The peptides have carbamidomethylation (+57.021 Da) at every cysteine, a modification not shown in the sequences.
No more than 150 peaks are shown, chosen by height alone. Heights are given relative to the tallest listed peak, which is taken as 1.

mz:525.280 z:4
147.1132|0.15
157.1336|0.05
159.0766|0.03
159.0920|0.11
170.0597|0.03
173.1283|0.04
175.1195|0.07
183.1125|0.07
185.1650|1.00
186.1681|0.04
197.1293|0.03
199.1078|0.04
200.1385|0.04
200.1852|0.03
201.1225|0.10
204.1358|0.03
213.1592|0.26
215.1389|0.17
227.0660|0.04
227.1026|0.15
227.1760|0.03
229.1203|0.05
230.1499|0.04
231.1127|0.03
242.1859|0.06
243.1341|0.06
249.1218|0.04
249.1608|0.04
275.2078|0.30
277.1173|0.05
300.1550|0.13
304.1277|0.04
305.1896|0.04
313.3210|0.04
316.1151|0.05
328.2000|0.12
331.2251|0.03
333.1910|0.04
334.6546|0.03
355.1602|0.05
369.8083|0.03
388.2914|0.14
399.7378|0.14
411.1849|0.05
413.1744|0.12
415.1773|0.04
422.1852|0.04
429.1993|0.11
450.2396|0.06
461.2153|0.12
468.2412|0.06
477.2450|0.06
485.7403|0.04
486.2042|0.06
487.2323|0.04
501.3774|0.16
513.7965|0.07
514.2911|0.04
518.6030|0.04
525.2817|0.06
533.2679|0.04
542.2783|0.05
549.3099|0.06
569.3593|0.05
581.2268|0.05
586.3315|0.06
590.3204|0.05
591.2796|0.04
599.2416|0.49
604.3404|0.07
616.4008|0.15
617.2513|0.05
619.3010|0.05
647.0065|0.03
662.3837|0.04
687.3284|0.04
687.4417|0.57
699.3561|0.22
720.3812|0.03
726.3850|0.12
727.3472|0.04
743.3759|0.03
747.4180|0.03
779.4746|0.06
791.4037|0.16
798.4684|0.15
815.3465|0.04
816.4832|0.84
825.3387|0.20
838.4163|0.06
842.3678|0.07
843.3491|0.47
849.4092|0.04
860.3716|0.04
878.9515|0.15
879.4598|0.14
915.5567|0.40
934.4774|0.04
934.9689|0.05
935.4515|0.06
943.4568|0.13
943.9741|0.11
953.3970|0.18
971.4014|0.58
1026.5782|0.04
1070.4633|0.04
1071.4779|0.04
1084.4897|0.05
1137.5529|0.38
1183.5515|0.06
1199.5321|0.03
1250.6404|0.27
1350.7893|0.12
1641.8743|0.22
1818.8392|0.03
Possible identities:
* VIEDDRTPEQVEADLIKK (99%)
Calculated mass: 2097.0954 Da | Explained intensity: 48% | Bond coverage: 11 of 17 | Taxon: Sordaria macrospora | Precursor neutral mass: 2097.091 Da | Residues whose order the peaks leave open: V1-I2, D5-Q10
Assignments: 185.1650 is a2; 816.4832 is y7; 687.4417 is y6; 915.5567 is y8; 275.2078 is y2; 213.1592 is b2; 1641.8743 is y14; 215.1389 is IE-CO internal; 501.3774 is y4; 878.9515 is y15 2+; 798.4684 is y7-H2O; 147.1132 is y1; 227.1026 is PE internal; 616.4008 is y5; 388.2914 is y3; 879.4598 is y15 2+ isotope; 399.7378 is y7-H2O 2+; 300.1550 is VEA internal; 429.1993 is EADL internal; 201.1225 is VE-CO internal; 513.7965 is y9-NH3 2+; 243.1341 is IE internal; 242.1859 is IK internal; 525.2817 is p 4+; 1183.5515 is b10; 934.9689 is y16-NH3 2+; 316.1151 is EAD internal; 229.1203 is VE internal; 355.1602 is PEQ internal; 934.4774 is y16-H2O 2+; 186.1681 is a2 isotope; 1026.5782 is y9-NH3; 199.1078 is TP internal; 227.1760 is LI internal

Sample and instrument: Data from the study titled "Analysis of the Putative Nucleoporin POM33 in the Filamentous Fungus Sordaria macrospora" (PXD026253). The biological material was derived from Sordaria macrospora. Proteins were digested with trypsin. The spectra were recorded on Q Exactive HF. The software merged each recognised isotope cluster into one peak at charge 1.